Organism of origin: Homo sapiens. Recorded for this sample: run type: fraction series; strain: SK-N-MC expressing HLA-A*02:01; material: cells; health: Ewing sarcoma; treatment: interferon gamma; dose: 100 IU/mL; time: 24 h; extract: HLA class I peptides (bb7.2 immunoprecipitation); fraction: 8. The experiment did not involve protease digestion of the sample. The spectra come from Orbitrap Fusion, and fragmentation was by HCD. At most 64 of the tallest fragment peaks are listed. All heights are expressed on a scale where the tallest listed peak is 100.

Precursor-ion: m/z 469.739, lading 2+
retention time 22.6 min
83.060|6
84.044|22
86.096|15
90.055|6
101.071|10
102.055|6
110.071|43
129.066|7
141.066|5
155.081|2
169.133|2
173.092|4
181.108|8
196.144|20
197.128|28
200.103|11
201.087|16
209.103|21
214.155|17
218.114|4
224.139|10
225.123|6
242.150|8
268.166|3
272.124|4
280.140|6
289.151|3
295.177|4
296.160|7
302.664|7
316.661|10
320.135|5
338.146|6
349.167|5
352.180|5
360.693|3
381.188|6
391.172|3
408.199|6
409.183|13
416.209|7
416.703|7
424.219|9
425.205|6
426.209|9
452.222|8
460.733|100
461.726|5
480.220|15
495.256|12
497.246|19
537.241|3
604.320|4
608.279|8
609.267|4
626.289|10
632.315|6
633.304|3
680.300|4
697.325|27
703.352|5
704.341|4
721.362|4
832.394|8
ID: QLAEAHAQA
How sure: very strong, 99%
PTMs: none
Formula: C39H63N13O14
Calculated monoisotopic mass: 937.4617 Da
Source protein: Plectin (PLEC, Q15149)
Precursor neutral mass: 937.463 Da
Order not fixed by the main ion series: Q1-L2
Marked peaks: 90.055 -> y1, 218.114 -> y2, 289.151 -> y3, 426.209 -> y4, 497.246 -> y5, 626.289 -> y6, 697.325 -> y7, 349.167 -> y7(2+), 242.150 -> b2, 721.362 -> b7, 200.103 -> y2-18, 201.087 -> y2-17, 272.124 -> y3-17, 408.199 -> y4-18, 409.183 -> y4-17, 480.220 -> y5-17, 608.279 -> y6-18, 609.267 -> y6-17, 680.300 -> y7-17, 224.139 -> b2-18, 225.123 -> b2-17, 295.177 -> b3-18, 296.160 -> b3-17, 424.219 -> b4-18, 425.205 -> b4-17, 495.256 -> b5-18, 632.315 -> b6-18, 633.304 -> b6-17, 316.661 -> b6-18(2+), 703.352 -> b7-18, 704.341 -> b7-17, 352.180 -> b7-18(2+), 832.394 -> b8-17, 416.209 -> b8-18(2+), 416.703 -> b8-17(2+), 101.071 -> a1, 214.155 -> a2, 460.733 -> precursor-18(2+), 181.108 -> internal AH-28, 209.103 -> internal AH, 280.140 -> internal AHA, 320.135 -> internal EAH-18, 338.146 -> internal EAH, 84.044 -> immonium E-18, 86.096 -> immonium L/I, 102.055 -> immonium E, 110.071 -> immonium H